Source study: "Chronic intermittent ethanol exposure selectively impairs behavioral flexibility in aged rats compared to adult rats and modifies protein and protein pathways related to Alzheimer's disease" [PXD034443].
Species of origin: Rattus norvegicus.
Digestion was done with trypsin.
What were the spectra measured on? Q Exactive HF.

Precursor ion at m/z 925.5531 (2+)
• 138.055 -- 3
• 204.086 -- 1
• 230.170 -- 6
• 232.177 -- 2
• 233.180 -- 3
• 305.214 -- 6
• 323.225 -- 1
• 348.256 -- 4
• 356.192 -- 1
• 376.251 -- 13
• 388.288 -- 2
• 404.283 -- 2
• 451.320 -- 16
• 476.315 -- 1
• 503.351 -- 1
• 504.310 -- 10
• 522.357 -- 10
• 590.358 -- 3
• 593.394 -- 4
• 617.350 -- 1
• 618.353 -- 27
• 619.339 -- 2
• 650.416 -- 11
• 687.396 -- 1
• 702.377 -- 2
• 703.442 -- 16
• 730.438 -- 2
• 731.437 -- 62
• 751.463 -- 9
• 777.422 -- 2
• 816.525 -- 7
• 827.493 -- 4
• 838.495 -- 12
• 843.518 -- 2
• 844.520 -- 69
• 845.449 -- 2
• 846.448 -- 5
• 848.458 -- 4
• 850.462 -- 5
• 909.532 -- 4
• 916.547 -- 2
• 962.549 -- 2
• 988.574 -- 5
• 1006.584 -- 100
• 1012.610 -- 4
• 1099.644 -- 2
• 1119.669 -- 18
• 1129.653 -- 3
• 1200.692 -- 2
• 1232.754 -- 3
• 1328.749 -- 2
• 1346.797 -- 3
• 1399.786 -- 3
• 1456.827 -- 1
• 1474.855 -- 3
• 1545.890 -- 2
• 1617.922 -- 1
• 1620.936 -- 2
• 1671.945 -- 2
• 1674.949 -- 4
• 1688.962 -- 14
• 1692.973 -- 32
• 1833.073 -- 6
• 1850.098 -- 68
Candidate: [TMTpro]-AQNIIPASTGAAK[TMTpro] - almost certain
Mods: a TMTpro tag on the N-terminus and a TMTpro tag on K13 | Monoisotopic mass: 1849.0918 Da | Precursor error: -0.1 ppm | Matched intensity: 81% | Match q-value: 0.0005 | Measured neutral mass: 1849.092 Da | Specificity: one end was not made by the enzyme | Order taken from the database: none
Explained peaks:
• 138.055 -- 3 unassigned
• 204.086 -- 1 unassigned
• 230.170 -- 6 unassigned
• 232.177 -- 2 unassigned
• 233.180 -- 3 unassigned
• 305.214 -- 6 whole tag
• 323.225 -- 1 unassigned
• 348.256 -- 4 a1
• 356.192 -- 1 int QNI
• 376.251 -- 13 b1
• 388.288 -- 2 unassigned
• 404.283 -- 2 unassigned
• 451.320 -- 16 y1
• 476.315 -- 1 a2
• 503.351 -- 1 unassigned
• 504.310 -- 10 b2
• 522.357 -- 10 y2
• 590.358 -- 3 a3
• 593.394 -- 4 y3
• 617.350 -- 1 unassigned
• 618.353 -- 27 b3
• 619.339 -- 2 unassigned
• 650.416 -- 11 y4
• 687.396 -- 1 unassigned
• 702.377 -- 2 unassigned
• 703.442 -- 16 a4
• 730.438 -- 2 unassigned
• 731.437 -- 62 b4
• 751.463 -- 9 y5
• 777.422 -- 2 unassigned
• 816.525 -- 7 a5
• 827.493 -- 4 b5-NH3
• 838.495 -- 12 y6
• 843.518 -- 2 unassigned
• 844.520 -- 69 b5
• 845.449 -- 2 unassigned
• 846.448 -- 5 unassigned
• 848.458 -- 4 unassigned
• 850.462 -- 5 unassigned
• 909.532 -- 4 y7
• 916.547 -- 2 prec-H2O^2
• 962.549 -- 2 unassigned
• 988.574 -- 5 y8-H2O
• 1006.584 -- 100 y8
• 1012.610 -- 4 b7
• 1099.644 -- 2 b8
• 1119.669 -- 18 y9
• 1129.653 -- 3 unassigned
• 1200.692 -- 2 b9
• 1232.754 -- 3 y10
• 1328.749 -- 2 b11
• 1346.797 -- 3 y11
• 1399.786 -- 3 b12
• 1456.827 -- 1 unassigned
• 1474.855 -- 3 y12
• 1545.890 -- 2 unassigned
• 1617.922 -- 1 unassigned
• 1620.936 -- 2 unassigned
• 1671.945 -- 2 unassigned
• 1674.949 -- 4 unassigned
• 1688.962 -- 14 unassigned
• 1692.973 -- 32 unassigned
• 1833.073 -- 6 unassigned
• 1850.098 -- 68 prec